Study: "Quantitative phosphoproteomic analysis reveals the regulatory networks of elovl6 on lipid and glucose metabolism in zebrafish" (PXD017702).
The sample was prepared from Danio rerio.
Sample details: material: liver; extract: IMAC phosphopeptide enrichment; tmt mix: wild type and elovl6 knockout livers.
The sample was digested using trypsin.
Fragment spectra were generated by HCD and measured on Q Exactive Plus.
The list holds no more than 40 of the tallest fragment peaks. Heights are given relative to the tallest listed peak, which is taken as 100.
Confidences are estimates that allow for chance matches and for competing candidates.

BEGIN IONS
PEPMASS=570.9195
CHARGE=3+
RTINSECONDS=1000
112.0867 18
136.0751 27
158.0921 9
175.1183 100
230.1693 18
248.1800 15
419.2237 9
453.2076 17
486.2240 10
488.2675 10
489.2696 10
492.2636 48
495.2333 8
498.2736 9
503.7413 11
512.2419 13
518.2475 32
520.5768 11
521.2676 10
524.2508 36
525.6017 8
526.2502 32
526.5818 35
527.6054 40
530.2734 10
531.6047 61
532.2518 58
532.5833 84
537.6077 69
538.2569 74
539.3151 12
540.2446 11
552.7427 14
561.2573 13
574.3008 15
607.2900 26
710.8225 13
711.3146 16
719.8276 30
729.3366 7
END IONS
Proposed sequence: [TMT6plex]-FDDRGS[Phospho]RDYDR, 0.99
Modifications: a TMT 6/10/11-plex tag on the N-terminus and phosphorylation on S6; Formula: C65[13C]4H105N21[15N]O27P; Monoisotopic mass: 1709.7362 Da; Matched intensity: 37%; Bond coverage: 4 of 10; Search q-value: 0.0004; Taxon: Danio rerio; Precursor neutral mass: 1709.737 Da
Matched peaks:
  175.1183 y1
  453.2076 y3
  492.2636 b2
  607.2900 b3
  158.0921 y1-NH3
  503.7413 y8-H3PO4++
  561.2573 y9-H3PO4++
  719.8276 b10-H3PO4++
  538.2569 parent-H3PO4+++
  112.0867 imm R-NH3
  136.0751 imm Y
  230.1693 intact tag